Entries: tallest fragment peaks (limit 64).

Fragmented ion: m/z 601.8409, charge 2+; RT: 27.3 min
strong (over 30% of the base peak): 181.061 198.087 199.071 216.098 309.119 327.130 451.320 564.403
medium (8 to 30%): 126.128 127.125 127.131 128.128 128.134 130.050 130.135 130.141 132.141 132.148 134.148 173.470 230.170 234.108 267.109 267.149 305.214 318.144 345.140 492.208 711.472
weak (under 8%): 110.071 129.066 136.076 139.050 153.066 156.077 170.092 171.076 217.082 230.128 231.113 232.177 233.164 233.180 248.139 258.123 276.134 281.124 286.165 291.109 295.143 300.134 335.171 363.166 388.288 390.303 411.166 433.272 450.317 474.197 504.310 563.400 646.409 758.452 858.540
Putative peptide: (ac)-SSQFFLK(itraq8)
Posterior probability: 0.99
Runners-up: none
PTMs: acetylation on the N-terminus and an iTRAQ 8-plex tag on K7
Chemical formula: C50[13C]7H87N12[15N]O15
Matched intensity: 31%
Protein match: Eukaryotic translation initiation factor 2A (YGR054W, P53235)
Species: Saccharomyces cerevisiae
Residues whose order the peaks leave open: none
What each peak is: 451.320: y1+; 564.403: y2+; 327.130: b3-H2O+; 199.071: b2-H2O+; 130.050: b1+; 345.140: b3+; 711.472: y3+; 305.214: intact tag; 492.208: b4+; 858.540: y4+; 363.166: int. SQF; 217.082: b2+; 474.197: b4-H2O+

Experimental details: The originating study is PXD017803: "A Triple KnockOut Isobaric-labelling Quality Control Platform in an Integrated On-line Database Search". Organism: Saccharomyces cerevisiae. Yeast digests labelled with TMTpro following the SL-TMT protocol; analysed on Orbitrap Fusion/Fusion Lumos by real-time search SPS-MS3 or high-resolution MS2. Protein cleavage by trypsin. Fragmented using HCD.